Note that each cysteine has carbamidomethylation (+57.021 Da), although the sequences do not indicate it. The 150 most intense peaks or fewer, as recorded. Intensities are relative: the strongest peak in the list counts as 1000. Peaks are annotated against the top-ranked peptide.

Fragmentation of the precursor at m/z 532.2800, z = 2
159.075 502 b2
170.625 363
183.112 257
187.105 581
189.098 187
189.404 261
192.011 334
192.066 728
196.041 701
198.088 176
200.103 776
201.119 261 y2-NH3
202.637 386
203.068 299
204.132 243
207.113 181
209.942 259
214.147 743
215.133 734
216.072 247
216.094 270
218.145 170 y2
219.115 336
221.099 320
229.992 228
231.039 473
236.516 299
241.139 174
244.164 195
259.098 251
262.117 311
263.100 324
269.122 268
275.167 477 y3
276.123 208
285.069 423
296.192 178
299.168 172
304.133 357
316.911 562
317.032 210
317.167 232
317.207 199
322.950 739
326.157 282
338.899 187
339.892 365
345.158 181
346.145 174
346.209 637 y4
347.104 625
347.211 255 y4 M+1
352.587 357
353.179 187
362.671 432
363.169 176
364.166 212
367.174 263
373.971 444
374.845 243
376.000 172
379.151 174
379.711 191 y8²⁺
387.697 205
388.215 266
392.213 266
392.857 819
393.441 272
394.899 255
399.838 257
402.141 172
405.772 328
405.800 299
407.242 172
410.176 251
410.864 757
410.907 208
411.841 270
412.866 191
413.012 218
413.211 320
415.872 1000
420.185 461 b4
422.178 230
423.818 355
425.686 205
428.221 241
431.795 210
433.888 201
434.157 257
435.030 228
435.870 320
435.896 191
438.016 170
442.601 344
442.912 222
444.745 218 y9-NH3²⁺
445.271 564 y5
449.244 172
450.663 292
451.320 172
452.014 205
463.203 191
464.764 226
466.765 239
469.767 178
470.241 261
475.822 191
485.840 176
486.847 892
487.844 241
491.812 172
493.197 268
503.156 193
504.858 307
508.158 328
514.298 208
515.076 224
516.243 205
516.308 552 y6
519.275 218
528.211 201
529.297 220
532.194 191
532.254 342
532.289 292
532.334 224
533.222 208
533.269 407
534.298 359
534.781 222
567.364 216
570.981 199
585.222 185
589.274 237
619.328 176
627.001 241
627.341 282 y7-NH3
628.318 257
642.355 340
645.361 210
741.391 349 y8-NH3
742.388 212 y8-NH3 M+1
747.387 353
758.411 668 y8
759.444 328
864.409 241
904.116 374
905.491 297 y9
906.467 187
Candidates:
* ASFNQAVAGAK (0.90)
Calculated monoisotopic mass: 1062.5458 Da
Explained intensity: 13%
Backbone bonds with an ion: 8 of 10
Neutral mass: 1062.545 Da

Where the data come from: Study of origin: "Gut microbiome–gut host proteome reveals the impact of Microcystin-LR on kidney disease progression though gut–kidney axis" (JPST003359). The sample: treatment: no microcystin-LR. The proteins underwent trypsin digestion.